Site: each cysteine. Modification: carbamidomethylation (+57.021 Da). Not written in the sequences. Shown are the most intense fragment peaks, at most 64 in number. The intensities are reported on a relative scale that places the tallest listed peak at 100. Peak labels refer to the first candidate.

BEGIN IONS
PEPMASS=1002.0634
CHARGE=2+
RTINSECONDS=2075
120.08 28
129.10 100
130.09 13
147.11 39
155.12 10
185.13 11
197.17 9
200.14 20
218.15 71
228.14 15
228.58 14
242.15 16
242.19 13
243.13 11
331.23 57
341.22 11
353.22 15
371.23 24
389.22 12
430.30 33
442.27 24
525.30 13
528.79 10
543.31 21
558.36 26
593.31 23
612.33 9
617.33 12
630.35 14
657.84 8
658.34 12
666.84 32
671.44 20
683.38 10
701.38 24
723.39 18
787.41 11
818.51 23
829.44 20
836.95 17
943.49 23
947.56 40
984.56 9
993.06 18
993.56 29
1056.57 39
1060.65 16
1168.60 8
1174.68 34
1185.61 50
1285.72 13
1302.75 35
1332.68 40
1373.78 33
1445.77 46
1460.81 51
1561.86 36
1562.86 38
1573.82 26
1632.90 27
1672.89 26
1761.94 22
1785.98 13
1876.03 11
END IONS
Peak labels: y(1) at 147.11; y(2) at 218.15; y(3) at 331.23; y(4) at 430.30; y(5) at 558.36; y(6) at 671.44; y(7) at 818.51; y(8) at 947.56; y(9) at 1060.65; y(10) at 1174.68; y(11) at 1302.75; y(12) at 1373.78; y(13) at 1460.81; y(14) at 1561.86; y(15) at 1632.90; y(16) at 1761.94; b(2) at 242.19; b(3) at 371.23; b(4) at 442.27; b(5) at 543.31; b(6) at 630.35; b(7) at 701.38; b(8) at 829.44; b(9) at 943.49; b(10) at 1056.57; b(10)++ at 528.79; b(11) at 1185.61; b(11)++ at 593.31; b(12) at 1332.68; b(12)++ at 666.84; b(13) at 1445.77; b(13)++ at 723.39; b(14) at 1573.82; b(14)++ at 787.41; b(15) at 1672.89; b(15)++ at 836.95; b(16) at 1785.98; y(1)-H2O at 129.10; y(1)-NH3 at 130.09; y(2)-H2O at 200.14; y(11)-NH3 at 1285.72; b(3)-H2O at 353.22; b(5)-H2O at 525.30; b(6)-H2O at 612.33; b(7)-H2O at 683.38; b(11)-NH3 at 1168.60; b(12)-H2O++ at 657.84; b(12)-NH3++ at 658.34; prec-H2O++ at 993.06; prec-NH3++ at 993.56; int IA at 185.13; int NI at 228.14; int LQ at 242.15; int LE at 243.13; int LQV at 341.22; int FLQ at 389.22; imm F at 120.08; y(14) isotope at 1562.86
Peptide: KLEATSAQNIEFLQVIAK 99%
Theoretical neutral mass: 2002.1099 Da; Error: +1.2 ppm; Backbone bonds with an ion: 16 of 17; Observed mass: 2002.112 Da; Order not fixed by the main ion series: K1-L2

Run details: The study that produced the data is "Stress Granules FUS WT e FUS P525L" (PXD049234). organism=Homo sapiens. Recorded for this sample: material: stress granule immunoprecipitate; genotype: FUS wild type; treatment: anti-GFP pull-down (GFP-G3BP1); stress: sodium arsenite 0.5 mM. Proteolytic enzyme: trypsin. These are HCD spectra acquired on Orbitrap Exploris 480.